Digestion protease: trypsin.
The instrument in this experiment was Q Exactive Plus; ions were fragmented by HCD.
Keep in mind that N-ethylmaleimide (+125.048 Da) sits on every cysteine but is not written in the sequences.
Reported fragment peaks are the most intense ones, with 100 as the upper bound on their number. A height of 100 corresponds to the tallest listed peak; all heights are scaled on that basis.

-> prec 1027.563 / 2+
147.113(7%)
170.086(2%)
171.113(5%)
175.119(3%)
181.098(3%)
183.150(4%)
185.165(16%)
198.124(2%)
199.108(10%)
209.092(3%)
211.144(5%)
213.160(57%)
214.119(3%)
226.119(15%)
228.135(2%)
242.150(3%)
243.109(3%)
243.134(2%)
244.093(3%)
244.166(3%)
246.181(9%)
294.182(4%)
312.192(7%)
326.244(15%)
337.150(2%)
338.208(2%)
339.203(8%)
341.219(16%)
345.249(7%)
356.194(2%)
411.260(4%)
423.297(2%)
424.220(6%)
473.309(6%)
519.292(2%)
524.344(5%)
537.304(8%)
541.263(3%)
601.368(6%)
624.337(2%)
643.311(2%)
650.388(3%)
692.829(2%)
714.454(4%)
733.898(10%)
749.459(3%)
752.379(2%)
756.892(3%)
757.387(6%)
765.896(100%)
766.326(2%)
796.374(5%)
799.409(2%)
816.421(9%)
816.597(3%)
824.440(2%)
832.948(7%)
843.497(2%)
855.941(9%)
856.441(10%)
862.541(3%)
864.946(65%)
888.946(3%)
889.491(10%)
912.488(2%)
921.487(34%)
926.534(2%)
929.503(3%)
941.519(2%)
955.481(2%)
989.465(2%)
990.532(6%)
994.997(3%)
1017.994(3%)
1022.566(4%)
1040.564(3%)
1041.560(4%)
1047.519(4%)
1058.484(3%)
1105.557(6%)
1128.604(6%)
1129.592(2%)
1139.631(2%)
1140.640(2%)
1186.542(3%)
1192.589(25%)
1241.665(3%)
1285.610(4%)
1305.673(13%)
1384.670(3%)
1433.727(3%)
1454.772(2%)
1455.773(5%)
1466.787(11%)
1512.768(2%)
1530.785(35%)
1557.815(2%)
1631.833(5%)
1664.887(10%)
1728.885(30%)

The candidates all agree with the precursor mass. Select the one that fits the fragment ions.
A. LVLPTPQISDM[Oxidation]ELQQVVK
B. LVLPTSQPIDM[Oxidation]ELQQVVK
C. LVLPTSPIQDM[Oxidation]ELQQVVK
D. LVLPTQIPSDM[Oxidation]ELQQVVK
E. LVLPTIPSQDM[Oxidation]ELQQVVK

LVLPTPQISDM[Oxidation]ELQQVVK (A).

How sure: 99%
Labelled peaks: y1 = 147.113, internal-PT-CO = 171.113, internal-PT-H2O = 181.098, internal-LP-CO = 183.150, a2 = 185.165, internal-PQ-CO = 198.124, internal-PT = 199.108, internal-LP = 211.144, b2 = 213.160, internal-PQ = 226.119, internal-QV = 228.135, internal-QI = 242.150, internal-EL = 243.134, y2 = 246.181, internal-LPT-H2O = 294.182, internal-LPT = 312.192, b3 = 326.244, internal-PQI = 339.203, y3 = 345.249, internal-QQV = 356.194, internal-VLPT = 411.260, b4 = 423.297, internal-PTPQ = 424.220, y4 = 473.309, b5 = 524.344, internal-PTPQI = 537.304, internal-PQISD = 541.263, y5 = 601.368, internal-PTPQIS = 624.337, y6 = 714.454, y13-CH4SO++ = 733.898, b7 = 749.459, y13-H2O++ = 756.892, y13-NH3++ = 757.387, y13++ = 765.896, y14++ = 816.421, y15-CH4SO++ = 832.948, y7 = 843.497, y15-H2O++ = 855.941, y15-NH3++ = 856.441, b8 = 862.541, y15++ = 864.946, y16-CH4SO++ = 889.491, y16-H2O++ = 912.488, y16++ = 921.487, y8-CH4SO = 926.534, y8 = 990.532, y9-CH4SO = 1041.560, y9 = 1105.557, y10 = 1192.589, y11 = 1305.673, y12 = 1433.727, y13-CH4SO = 1466.787, y13-H2O = 1512.768, y13 = 1530.785, y14 = 1631.833, y15-CH4SO = 1664.887, y15 = 1728.885